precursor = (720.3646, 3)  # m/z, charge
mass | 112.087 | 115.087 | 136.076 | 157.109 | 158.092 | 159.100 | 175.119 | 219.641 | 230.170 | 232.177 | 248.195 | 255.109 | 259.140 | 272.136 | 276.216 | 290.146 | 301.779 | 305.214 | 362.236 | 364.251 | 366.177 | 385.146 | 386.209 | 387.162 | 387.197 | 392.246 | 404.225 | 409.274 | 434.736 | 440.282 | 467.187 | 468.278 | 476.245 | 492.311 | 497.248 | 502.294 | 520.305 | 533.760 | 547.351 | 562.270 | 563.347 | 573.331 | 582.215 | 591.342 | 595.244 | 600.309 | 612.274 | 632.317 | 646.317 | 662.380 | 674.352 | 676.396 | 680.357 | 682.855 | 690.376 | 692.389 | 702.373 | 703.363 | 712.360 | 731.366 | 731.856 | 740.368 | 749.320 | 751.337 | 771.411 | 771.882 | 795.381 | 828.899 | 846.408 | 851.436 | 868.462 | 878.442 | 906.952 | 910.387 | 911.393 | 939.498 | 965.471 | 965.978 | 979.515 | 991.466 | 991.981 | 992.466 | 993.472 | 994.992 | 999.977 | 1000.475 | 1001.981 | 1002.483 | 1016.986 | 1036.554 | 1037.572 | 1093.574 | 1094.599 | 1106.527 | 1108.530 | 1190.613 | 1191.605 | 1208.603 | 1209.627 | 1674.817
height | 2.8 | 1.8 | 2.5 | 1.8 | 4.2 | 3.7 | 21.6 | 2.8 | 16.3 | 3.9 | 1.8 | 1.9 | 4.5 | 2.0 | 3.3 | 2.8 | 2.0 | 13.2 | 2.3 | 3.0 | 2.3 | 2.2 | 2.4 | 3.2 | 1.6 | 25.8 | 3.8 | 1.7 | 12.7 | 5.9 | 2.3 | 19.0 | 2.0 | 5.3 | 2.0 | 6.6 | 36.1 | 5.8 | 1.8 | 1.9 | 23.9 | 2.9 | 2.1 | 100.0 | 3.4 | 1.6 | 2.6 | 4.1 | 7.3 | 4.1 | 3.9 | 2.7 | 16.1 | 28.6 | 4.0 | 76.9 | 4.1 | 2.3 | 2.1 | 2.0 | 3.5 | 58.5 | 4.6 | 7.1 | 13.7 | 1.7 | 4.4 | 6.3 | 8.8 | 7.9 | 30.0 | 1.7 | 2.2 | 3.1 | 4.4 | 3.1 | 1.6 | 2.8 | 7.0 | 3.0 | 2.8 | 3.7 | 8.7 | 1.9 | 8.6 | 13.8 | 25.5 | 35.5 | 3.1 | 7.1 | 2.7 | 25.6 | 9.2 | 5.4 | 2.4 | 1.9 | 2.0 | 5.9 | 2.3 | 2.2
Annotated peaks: y1 at 175.119, y4 at 404.225, y7 at 674.352, y8 at 771.411, y8++ at 386.209, y9 at 868.462, y9++ at 434.736, y10 at 939.498, y11 at 1036.554, y12 at 1093.574, y13 at 1208.603, y14++ at 682.855, y15++ at 740.368, y17++ at 846.408, b1 at 468.278, b3 at 680.357, b4 at 795.381, b5++ at 476.245, b6++ at 533.760, b7++ at 562.270, b9++ at 646.317, b12++ at 771.882, b13++ at 828.899, b14++ at 878.442, b15++ at 906.952, y1-H2O at 157.109, y1-NH3 at 158.092, y2-NH3 at 259.140, y4-NH3 at 387.197, y6-NH3 at 600.309, y9-NH3 at 851.436, y15-H2O++ at 731.366, y15-NH3++ at 731.856, a1 at 440.282, internal-PPGN at 366.177, internal-DDR at 387.162, imm. R-NH3 at 112.087, imm. Y at 136.076, intact tag at 305.214
Likeliest peptide: (tmtpro)-YPDDRDGPAPPGNVGATR (99%)
Modified residues: a TMTpro tag on the N-terminus
Chemical formula: C86[13C]7H144N26[15N]2O31
Theoretical neutral mass: 2158.0728 Da
Bond coverage: 15 of 17
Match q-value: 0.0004
Precursor neutral mass: 2158.072 Da
Order not shown by the fragments: P2-D3, A16-T17

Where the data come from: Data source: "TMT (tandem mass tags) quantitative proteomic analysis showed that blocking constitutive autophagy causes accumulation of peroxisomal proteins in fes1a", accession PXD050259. Species: Arabidopsis thaliana. Experimental condition: material: seedlings; medium: MS solid medium. Protein cleavage by trypsin. Fragment spectra were generated by HCD and measured on Q Exactive HF.